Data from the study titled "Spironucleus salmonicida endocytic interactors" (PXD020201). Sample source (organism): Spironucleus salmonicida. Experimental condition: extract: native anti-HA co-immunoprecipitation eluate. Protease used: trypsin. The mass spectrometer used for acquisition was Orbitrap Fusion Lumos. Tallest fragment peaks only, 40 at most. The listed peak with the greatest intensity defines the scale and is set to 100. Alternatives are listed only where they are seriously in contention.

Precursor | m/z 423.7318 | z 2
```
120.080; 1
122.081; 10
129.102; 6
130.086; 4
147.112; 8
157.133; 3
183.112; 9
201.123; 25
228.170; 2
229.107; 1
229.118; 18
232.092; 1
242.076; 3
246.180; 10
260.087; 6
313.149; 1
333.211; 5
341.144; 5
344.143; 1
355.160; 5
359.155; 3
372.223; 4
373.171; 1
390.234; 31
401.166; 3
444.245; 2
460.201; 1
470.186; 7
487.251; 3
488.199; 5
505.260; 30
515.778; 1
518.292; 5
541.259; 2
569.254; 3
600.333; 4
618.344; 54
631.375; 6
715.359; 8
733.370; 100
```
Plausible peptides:
* IDIDGSVK | 99%
Elemental formula: C36H63N9O14
Share of listed intensity explained: 83%
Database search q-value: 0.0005
Protein match: Sec31 (SS50377_14898, V6LNM4)
Protein positions: 4-11
Observed mass: 845.449 Da
Order not shown by the fragments: none
Peak assignments:
```
120.080; 1 (?)
122.081; 10 (?)
129.102; 6 (y1-H2O)
130.086; 4 (y1-NH3)
147.112; 8 (y1)
157.133; 3 (?)
183.112; 9 (?)
201.123; 25 (a2)
228.170; 2 (y2-H2O)
229.107; 1 (?)
229.118; 18 (b2)
232.092; 1 (?)
242.076; 3 (int(DGS-H2O))
246.180; 10 (y2)
260.087; 6 (int(DGS))
313.149; 1 (?)
333.211; 5 (y3)
341.144; 5 (?)
344.143; 1 (int(DID))
355.160; 5 (?)
359.155; 3 (int(DGSV))
372.223; 4 (y4-H2O)
373.171; 1 (int(IDGS))
390.234; 31 (y4)
401.166; 3 (int(DIDG))
444.245; 2 (?)
460.201; 1 (?)
470.186; 7 (?)
487.251; 3 (y5-H2O)
488.199; 5 (?)
505.260; 30 (y5)
515.778; 1 (?)
518.292; 5 (?)
541.259; 2 (?)
569.254; 3 (?)
600.333; 4 (y6-H2O)
618.344; 54 (y6)
631.375; 6 (?)
715.359; 8 (y7-H2O)
733.370; 100 (y7)
```